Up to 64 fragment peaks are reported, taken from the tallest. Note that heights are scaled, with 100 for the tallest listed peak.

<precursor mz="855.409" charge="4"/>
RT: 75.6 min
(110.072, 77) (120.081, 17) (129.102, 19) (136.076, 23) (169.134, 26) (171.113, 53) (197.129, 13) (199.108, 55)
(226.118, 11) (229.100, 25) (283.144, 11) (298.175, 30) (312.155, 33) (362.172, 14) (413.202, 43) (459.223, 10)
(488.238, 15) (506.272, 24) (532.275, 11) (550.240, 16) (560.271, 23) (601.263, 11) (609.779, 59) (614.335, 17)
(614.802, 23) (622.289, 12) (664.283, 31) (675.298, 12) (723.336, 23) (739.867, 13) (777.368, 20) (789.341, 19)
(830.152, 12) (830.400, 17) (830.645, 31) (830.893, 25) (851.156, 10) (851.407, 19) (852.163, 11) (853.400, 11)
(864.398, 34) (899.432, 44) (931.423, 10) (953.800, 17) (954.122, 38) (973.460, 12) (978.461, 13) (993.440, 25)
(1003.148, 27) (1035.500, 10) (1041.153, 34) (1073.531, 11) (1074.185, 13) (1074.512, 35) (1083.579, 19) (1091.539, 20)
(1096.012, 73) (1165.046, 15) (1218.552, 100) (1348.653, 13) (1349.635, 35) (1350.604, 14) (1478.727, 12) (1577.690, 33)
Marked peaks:
y5	550.240
y6 +N	664.283
y7 +L	777.368
y8 +S	864.398
y9 +E	993.440
y11 +PQ	1218.552
y11^2+	609.779
y12^2+ +M	675.298
y14 +PM	1577.690
y14^2+	789.341
y15^2+ +K	853.400
y20^2+	1096.012
y25^2+	1348.653
y25^3+	899.432
y28^3+ +DFY	1041.153
y29^3+ +V	1074.185
b2 +TP	199.108
b3 +V	298.175
b4 +D	413.202
b5 +F	560.271
b6 +Y	723.336
b9 +PSA	978.461
b10 +L	1091.539
b11^2+ +H	614.802
b19^2+	1035.500
y11-NH3^2+	601.263
b10-H2O	1073.531
a2	171.113
a5	532.275
prec-NH3^4+	851.156
int(PV-CO)	169.134
int(PV)	197.129
int(PQ)	226.118
int(PM)	229.100
int(PVD)	312.155
int(VDF)	362.172
int(PVDF)	459.223
int(MKPM)	488.238
int(PSALH)	506.272
int(PSGLMK)	614.335
int(PVDFY)	622.289
Imm-H	110.072
Imm-F	120.081
Imm-Y	136.076
prec-NH3^4+ M+1	851.407
y29^3+ M+1	1074.512
Proposed sequence: TPVDFYPSALHPSGLMKPMMPQESLNGTGC[+57.0215]R
Conf.: very high
Next best: none
PTMs: carbamidomethylation on C30
Elemental formula: C148H232N40O45S4
Monoisotopic mass: 3417.5978 Da
From protein: Protein PRRC2B (PRRC2B, Q5JSZ5)
Stretches of unproven order: T1-P2, P7-A9, P12-M16, P18-M19, P21-Q22, G27-R31

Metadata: The specimen is from Homo sapiens. Sample details: extract: whole proteome; method: triplex SILAC (light/medium/heavy), basic reversed-phase fractionation, Q Exactive; silac mix: light DMSO, medium lenalidomide 1 uM, heavy lenalidomide 10 uM; fraction: 02. Enzyme: trypsin. Method used for fragmentation: HCD.